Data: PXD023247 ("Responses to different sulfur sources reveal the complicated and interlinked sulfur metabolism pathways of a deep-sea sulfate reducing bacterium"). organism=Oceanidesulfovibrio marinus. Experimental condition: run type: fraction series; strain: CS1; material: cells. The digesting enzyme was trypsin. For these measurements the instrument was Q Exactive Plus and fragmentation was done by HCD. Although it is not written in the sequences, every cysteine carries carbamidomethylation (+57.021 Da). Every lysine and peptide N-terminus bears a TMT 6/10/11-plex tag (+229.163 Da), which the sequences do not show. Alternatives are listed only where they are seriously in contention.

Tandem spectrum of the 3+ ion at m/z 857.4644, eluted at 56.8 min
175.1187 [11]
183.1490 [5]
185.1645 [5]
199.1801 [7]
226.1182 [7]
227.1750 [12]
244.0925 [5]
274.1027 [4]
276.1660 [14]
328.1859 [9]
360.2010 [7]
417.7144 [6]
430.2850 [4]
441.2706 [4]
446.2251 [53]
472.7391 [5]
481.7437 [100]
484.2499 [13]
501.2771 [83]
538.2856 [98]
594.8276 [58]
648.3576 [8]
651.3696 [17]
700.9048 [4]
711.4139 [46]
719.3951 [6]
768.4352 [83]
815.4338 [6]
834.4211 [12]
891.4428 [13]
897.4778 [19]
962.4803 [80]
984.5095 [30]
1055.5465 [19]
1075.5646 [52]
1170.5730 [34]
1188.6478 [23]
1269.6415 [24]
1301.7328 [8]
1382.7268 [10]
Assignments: 175.1187 y1 | 199.1801 LL-CO internal | 226.1182 PQ internal | 227.1750 LL internal | 244.0925 ADG internal | 274.1027 DAS internal | 276.1660 y2 | 328.1859 LVD internal | 430.2850 b2 | 441.2706 LLVD internal | 484.2499 y4-NH3 | 501.2771 y4 | 648.3576 b4 | 711.4139 y6 | 719.3951 b5 | 768.4352 y7 | 834.4211 b6 | 891.4428 b7 | 897.4778 y8 | 962.4803 b8 | 984.5095 y9 | 1055.5465 y10 | 1075.5646 b9 | 1170.5730 y11 | 1188.6478 b10 | 1269.6415 y12 | 1301.7328 b11 | 1382.7268 y13
Peptide: SLSMADGALLLVDASEGPLPQTR
Est. probability: 99%
Error: +3.5 ppm; Share of listed intensity explained: 64%; Backbone bonds with an ion: 18 of 22; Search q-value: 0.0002; Observed mass: 2569.371 Da; Order not fixed by the main ion series: S1-L2, S3-M4, P18-L19, P20-Q21